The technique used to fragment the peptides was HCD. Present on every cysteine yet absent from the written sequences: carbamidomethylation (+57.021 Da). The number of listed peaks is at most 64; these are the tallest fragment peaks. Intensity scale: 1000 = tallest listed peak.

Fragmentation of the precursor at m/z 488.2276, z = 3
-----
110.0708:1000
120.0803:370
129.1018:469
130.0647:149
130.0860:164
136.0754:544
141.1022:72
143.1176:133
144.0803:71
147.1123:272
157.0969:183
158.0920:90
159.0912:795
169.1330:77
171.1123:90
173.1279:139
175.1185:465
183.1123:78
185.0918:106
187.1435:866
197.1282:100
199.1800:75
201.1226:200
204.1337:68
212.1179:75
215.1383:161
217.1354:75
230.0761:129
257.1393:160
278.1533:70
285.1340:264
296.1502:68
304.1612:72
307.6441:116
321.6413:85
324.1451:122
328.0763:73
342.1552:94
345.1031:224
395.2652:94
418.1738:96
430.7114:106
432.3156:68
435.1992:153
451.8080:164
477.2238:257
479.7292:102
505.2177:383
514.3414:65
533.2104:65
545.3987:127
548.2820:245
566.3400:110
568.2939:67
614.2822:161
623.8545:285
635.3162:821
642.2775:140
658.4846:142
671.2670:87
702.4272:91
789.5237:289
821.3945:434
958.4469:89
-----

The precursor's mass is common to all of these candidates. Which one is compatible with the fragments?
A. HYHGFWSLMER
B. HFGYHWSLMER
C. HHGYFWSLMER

B, namely HFGYHWSLMER.

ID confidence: near certain
Ions assigned:
- imm H, 110.0708
- imm F, 120.0803
- imm Y, 136.0754
- y1-NH3, 158.0920
- imm W, 159.0912
- int. SL-CO, 173.1279
- y1, 175.1185
- int. SL-H2O, 183.1123
- int. SL, 201.1226
- a2, 257.1393
- b2, 285.1340
- y2, 304.1612
- b5++, 321.6413
- b3-H2O, 324.1451
- b3, 342.1552
- y3-NH3, 418.1738
- y3, 435.1992
- a4, 477.2238
- y7++, 479.7292
- b4, 505.2177
- y4, 548.2820
- a5, 614.2822
- y5, 635.3162
- b5, 642.2775
- y6, 821.3945
- y7, 958.4469